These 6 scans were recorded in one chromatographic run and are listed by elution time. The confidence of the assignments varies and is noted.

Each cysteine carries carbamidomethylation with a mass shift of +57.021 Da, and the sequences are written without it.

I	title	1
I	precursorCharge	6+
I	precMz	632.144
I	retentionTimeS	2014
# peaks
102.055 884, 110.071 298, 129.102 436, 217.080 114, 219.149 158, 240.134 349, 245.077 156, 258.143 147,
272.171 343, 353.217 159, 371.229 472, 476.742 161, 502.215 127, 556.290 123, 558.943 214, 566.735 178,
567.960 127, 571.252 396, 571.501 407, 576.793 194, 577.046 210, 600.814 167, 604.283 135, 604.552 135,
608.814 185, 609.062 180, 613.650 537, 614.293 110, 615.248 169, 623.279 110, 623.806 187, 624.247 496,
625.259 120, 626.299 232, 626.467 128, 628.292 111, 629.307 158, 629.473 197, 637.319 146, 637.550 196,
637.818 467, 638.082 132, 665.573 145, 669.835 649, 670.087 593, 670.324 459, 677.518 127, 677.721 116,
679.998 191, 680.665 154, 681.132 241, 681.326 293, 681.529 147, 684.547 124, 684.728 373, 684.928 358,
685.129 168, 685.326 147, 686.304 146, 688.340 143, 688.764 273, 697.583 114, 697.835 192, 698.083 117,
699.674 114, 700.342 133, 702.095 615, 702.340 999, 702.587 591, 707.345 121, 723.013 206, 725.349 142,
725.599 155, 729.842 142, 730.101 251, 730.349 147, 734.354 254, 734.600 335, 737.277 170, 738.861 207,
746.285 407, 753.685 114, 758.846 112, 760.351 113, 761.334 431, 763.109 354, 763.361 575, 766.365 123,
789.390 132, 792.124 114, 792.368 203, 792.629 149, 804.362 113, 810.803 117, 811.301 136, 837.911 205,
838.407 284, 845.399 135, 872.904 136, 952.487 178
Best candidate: EKLPGVGGGNNNKEHAHTTTAPTTATNHPADQHEKK
Posterior probability: 0.60
Other possibilities: none found
Fragment matches: 952.487 is y_8 | 476.742 is y_8(2+) | 688.340 is y_12(2+) | 738.861 is y_13(2+) | 789.390 is y_14(2+) | 837.911 is y_15(2+) | 558.943 is y_15(3+) | 258.143 is b_2 | 371.229 is b_3 | 129.102 is y_1-H2O | 838.407 is y_7-NH3 | 730.349 is y_13-NH3(2+) | 240.134 is b_2-H2O | 353.217 is b_3-H2O | 102.055 is a_1 | 629.307 is precursor-NH3(6+) | 110.071 is imm H | 629.473 is precursor-NH3(6+) iso1

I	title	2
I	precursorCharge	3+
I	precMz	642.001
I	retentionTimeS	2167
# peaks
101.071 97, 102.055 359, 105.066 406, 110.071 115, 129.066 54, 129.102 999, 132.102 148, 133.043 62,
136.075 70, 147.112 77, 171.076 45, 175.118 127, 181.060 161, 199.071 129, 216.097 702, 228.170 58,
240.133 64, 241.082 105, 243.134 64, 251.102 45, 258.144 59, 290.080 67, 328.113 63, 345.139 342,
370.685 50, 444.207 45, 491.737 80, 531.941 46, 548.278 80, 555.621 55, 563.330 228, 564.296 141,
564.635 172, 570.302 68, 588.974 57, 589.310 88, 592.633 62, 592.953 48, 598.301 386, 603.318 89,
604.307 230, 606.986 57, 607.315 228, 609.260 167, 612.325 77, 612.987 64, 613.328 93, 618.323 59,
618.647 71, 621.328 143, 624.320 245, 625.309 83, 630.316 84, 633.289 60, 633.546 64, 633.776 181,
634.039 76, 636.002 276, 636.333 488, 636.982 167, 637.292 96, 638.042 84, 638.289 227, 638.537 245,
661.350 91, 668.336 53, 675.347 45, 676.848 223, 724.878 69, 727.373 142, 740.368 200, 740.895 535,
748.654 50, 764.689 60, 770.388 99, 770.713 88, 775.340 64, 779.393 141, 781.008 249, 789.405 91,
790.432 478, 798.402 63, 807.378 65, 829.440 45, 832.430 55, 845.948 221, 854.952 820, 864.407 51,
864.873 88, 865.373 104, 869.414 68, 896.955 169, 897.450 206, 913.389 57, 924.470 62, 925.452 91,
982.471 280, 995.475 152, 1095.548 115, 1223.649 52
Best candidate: SQEVKEKLGGQHRDAEL
Posterior probability: 0.99
Other possibilities: none found
Fragment matches: 132.102 is y_1 | 603.318 is y_5 | 740.368 is y_6 | 370.685 is y_6(2+) | 925.452 is y_8 | 982.471 is y_9 | 491.737 is y_9(2+) | 1095.548 is y_10 | 548.278 is y_10(2+) | 1223.649 is y_11 | 612.325 is y_11(2+) | 676.848 is y_12(2+) | 740.895 is y_13(2+) | 790.432 is y_14(2+) | 854.952 is y_15(2+) | 570.302 is y_15(3+) | 612.987 is y_16(3+) | 216.097 is b_2 | 345.139 is b_3 | 444.207 is b_4 | 829.440 is b_7 | 661.350 is b_12(2+) | 832.430 is b_15(2+) | 896.955 is b_16(2+) | 243.134 is y_2-H2O | 668.336 is y_12-NH3(2+) | 845.948 is y_15-H2O(2+) | 199.071 is b_2-NH3 | 328.113 is b_3-NH3 | 636.002 is precursor-H2O(3+) | 636.333 is precursor-NH3(3+) | 228.170 is int. VK | 240.133 is int. KE-H2O | 258.144 is int. KE | 101.071 is imm Q | 102.055 is imm E | 110.071 is imm H | 613.328 is y_16(3+) iso1 | 897.450 is b_16(2+) iso1

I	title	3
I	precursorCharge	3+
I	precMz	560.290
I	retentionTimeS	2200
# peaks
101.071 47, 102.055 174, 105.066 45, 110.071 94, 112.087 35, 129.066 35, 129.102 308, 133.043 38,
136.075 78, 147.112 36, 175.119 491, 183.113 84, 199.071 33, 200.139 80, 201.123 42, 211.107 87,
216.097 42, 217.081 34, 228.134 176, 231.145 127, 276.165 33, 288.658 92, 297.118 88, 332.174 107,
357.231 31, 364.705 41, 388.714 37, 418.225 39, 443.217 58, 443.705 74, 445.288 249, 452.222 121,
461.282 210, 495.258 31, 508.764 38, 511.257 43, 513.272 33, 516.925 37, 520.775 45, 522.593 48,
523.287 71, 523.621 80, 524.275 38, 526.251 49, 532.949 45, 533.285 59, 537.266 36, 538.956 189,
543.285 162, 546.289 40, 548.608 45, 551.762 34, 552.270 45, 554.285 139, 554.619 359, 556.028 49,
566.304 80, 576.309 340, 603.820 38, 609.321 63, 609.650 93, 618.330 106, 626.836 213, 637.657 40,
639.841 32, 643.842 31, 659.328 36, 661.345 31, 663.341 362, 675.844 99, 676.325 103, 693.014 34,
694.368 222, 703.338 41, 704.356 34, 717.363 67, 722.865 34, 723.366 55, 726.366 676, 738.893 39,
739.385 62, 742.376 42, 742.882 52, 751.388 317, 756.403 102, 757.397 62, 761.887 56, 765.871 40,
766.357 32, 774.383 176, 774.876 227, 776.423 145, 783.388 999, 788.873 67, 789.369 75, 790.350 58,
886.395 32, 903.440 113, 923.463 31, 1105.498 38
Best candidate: INTDRGVM(ox)LSDGKTR
Posterior probability: 0.99
Other possibilities: none found
Fragment matches: 175.119 is y_1 | 276.165 is y_2 | 461.282 is y_4 | 231.145 is y_4(2+) | 576.309 is y_5 | 288.658 is y_5(2+) | 663.341 is y_6 | 332.174 is y_6(2+) | 776.423 is y_7 | 388.714 is y_7(2+) | 923.463 is y_8 | 618.330 is y_11(2+) | 675.844 is y_12(2+) | 726.366 is y_13(2+) | 783.388 is y_14(2+) | 522.593 is y_14(3+) | 228.134 is b_2 | 756.403 is b_7 | 903.440 is b_8 | 452.222 is b_8(2+) | 508.764 is b_9(2+) | 609.321 is y_11-H2O(2+) | 643.842 is y_12-CH4SO(2+) | 694.368 is y_13-CH4SO(2+) | 717.363 is y_13-H2O(2+) | 751.388 is y_14-CH4SO(2+) | 774.383 is y_14-H2O(2+) | 774.876 is y_14-NH3(2+) | 211.107 is b_2-NH3 | 443.217 is b_8-H2O(2+) | 443.705 is b_8-NH3(2+) | 200.139 is a_2 | 538.956 is precursor-CH4SO(3+) | 554.285 is precursor-H2O(3+) | 554.619 is precursor-NH3(3+) | 183.113 is int. LS-H2O | 199.071 is int. TD-H2O | 201.123 is int. LS | 216.097 is int. NT | 217.081 is int. TD | 112.087 is imm R-NH3

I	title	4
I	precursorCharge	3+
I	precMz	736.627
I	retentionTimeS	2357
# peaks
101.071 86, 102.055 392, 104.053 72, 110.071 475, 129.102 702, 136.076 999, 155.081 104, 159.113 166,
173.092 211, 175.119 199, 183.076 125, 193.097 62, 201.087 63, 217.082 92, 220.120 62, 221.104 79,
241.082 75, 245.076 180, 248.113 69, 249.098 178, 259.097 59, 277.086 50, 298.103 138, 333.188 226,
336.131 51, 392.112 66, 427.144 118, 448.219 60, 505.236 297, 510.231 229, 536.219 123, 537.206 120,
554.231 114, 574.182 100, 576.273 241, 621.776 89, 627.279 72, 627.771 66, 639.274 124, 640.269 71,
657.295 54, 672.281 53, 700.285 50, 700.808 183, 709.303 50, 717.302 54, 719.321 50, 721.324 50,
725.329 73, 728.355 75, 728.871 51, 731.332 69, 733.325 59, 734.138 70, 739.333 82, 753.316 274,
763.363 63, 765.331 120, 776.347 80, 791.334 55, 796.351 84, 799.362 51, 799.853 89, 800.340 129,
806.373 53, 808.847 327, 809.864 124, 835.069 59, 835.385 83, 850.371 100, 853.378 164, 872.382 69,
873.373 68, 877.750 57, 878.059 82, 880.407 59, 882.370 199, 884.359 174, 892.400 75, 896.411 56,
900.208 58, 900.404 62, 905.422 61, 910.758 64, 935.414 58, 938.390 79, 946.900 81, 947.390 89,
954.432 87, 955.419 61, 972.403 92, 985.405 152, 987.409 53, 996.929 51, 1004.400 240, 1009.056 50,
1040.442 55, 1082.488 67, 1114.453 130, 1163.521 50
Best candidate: EADEM(ox)SESAKETMNEGYDR
Posterior probability: 0.99
Other possibilities: none found
Fragment matches: 175.119 is y_1 | 510.231 is y_4 | 639.274 is y_5 | 753.316 is y_6 | 884.359 is y_7 | 985.405 is y_8 | 1114.453 is y_9 | 621.776 is y_10(2+) | 657.295 is y_11(2+) | 700.808 is y_12(2+) | 765.331 is y_13(2+) | 808.847 is y_14(2+) | 882.370 is y_15(2+) | 1004.400 is y_17(2+) | 201.087 is b_2 | 800.340 is y_14-NH3(2+) | 850.371 is y_15-CH4SO(2+) | 972.403 is y_17-CH4SO(2+) | 183.076 is b_2-H2O | 298.103 is b_3-H2O | 427.144 is b_4-H2O | 574.182 is b_5-H2O | 102.055 is a_1 | 173.092 is a_2 | 217.082 is int. SE | 245.076 is int. DE | 277.086 is int. EM(ox) | 392.112 is int. DEM(ox) | 104.053 is imm M | 136.076 is imm Y

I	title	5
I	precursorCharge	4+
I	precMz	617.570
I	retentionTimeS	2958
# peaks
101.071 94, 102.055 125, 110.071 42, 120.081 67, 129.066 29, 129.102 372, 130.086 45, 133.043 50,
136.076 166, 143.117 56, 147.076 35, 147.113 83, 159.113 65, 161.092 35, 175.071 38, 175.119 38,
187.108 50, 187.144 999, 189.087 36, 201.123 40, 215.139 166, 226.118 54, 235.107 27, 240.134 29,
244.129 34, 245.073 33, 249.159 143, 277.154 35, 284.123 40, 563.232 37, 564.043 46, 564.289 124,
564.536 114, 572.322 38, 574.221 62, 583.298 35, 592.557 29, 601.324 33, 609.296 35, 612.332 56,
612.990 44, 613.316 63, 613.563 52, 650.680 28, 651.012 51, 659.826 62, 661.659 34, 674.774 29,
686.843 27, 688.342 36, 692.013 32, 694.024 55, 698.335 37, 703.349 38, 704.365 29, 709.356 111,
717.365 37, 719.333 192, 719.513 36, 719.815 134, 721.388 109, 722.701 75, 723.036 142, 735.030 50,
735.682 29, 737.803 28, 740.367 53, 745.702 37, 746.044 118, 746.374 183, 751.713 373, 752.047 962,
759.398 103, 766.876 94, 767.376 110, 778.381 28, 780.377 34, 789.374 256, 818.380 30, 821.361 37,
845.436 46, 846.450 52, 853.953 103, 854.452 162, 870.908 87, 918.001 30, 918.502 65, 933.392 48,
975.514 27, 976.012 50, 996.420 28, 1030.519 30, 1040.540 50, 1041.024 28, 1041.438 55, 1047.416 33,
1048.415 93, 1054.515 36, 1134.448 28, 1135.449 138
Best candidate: TISSEDKPFNLRSRDPIYSNK
Posterior probability: 0.90
Other possibilities: none found
Fragment matches: 147.113 is y_1 | 721.388 is y_6 | 853.953 is y_14(2+) | 918.001 is y_15(2+) | 612.332 is y_15(3+) | 975.514 is y_16(2+) | 650.680 is y_16(3+) | 722.701 is y_18(3+) | 751.713 is y_19(3+) | 215.139 is b_2 | 129.102 is y_1-H2O | 130.086 is y_1-NH3 | 244.129 is y_2-NH3 | 704.365 is y_6-NH3 | 845.436 is y_14-NH3(2+) | 187.144 is a_2 | 613.316 is precursor-NH3(4+) | 102.055 is imm E | 120.081 is imm F | 136.076 is imm Y | 613.563 is precursor-NH3(4+) iso1 | 651.012 is y_16(3+) iso1 | 723.036 is y_18(3+) iso1 | 752.047 is y_19(3+) iso1 | 854.452 is y_14(2+) iso1 | 918.502 is y_15(2+) iso1 | 976.012 is y_16(2+) iso1

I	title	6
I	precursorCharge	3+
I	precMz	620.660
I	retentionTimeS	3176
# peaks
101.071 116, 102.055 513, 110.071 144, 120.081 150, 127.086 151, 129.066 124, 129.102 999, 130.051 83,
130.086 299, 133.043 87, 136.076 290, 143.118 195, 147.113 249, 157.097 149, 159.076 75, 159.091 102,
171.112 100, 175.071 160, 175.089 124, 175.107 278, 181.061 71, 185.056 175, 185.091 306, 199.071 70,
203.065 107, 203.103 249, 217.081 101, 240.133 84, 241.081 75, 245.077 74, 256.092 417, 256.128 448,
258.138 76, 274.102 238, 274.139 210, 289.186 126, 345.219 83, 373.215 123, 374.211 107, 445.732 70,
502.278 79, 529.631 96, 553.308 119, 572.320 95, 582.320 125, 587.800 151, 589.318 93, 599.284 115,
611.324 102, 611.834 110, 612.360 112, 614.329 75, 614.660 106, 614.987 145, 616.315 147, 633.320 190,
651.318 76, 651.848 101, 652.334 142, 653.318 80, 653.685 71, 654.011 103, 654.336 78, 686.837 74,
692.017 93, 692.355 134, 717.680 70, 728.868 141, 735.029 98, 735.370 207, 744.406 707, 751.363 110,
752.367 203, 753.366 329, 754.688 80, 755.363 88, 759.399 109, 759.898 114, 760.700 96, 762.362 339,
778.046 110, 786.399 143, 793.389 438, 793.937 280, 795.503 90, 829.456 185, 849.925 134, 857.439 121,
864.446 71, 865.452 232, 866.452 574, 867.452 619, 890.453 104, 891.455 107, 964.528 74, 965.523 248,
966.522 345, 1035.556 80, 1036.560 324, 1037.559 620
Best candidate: DSAVGKLGELKESAADAAK
Posterior probability: 0.99
Other possibilities: none found
Fragment matches: 147.113 is y_1 | 289.186 is y_3 | 633.320 is y_7 | 762.362 is y_8 | 890.453 is y_9 | 445.732 is y_9(2+) | 502.278 is y_10(2+) | 651.848 is y_13(2+) | 744.406 is y_15(2+) | 793.937 is y_16(2+) | 529.631 is y_16(3+) | 829.456 is y_17(2+) | 553.308 is y_17(3+) | 582.320 is y_18(3+) | 203.065 is b_2 | 274.102 is b_3 | 857.439 is b_9 | 614.329 is b_12(2+) | 786.399 is b_16(2+) | 129.102 is y_1-H2O | 130.086 is y_1-NH3 | 185.056 is b_2-H2O | 256.092 is b_3-H2O | 654.336 is b_7-NH3 | 175.071 is a_2 | 614.660 is precursor-H2O(3+) | 614.987 is precursor-NH3(3+) | 102.055 is imm E | 891.455 is y_9 iso1

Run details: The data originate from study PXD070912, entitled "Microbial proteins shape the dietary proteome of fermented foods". For digestion, trypsin was used. Mass spectrometer Orbitrap Exploris 480, fragmentation HCD.